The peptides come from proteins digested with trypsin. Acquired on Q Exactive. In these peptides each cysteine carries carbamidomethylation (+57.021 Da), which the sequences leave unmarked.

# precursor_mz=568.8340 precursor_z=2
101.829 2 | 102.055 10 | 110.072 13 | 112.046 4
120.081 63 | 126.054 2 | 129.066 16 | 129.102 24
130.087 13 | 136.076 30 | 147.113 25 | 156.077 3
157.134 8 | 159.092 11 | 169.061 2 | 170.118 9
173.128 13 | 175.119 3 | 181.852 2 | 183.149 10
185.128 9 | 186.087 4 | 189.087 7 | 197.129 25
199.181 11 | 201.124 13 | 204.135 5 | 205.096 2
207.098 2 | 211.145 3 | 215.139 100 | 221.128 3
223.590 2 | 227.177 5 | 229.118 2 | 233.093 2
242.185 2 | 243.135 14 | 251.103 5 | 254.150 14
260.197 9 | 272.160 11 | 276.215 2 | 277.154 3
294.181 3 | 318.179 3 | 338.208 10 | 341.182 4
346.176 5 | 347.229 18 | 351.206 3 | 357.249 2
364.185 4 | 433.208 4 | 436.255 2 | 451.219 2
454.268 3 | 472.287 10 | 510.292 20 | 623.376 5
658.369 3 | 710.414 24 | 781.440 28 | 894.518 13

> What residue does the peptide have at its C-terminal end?
That is lysine (K).

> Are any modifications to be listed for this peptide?
No, none to report.

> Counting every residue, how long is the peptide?
Its length is 10 residues.

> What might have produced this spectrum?
EILASIYSLK (near certain)

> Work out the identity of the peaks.
147.113: y1, 260.197: y2, 347.229: y3, 510.292: y4, 623.376: y5, 710.414: y6, 781.440: y7, 894.518: y8, 243.135: b2, 129.102: y1-18, 130.087: y1-17, 242.185: y2-18, 338.208: b3-18, 102.055: a1, 215.139: a2, 157.134: internal-LA-28, 173.128: internal-SI-28, 185.128: internal-LA, 199.181: internal-IL-28, 201.124: internal-SI, 227.177: internal-IL, 233.093: internal-YS-18, 251.103: internal-YS, 254.150: internal-LAS-18, 272.160: internal-LAS, 277.154: internal-IY, 346.176: internal-SIY-18, 364.185: internal-SIY, 451.219: internal-SIYS, 136.076: imm. Y

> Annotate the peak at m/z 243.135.
The peak at m/z 243.135 is the ion b2, which here means the first 2 residues (EI), charge 1+.

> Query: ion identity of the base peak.
Peak at m/z 215.139, assigned a2: the first 2 residues (EI), charge 1+, minus CO.

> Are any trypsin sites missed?
Count: 0.

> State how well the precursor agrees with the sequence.
Taking 568.8317 as the calculated m/z, the error equals +4.0 ppm.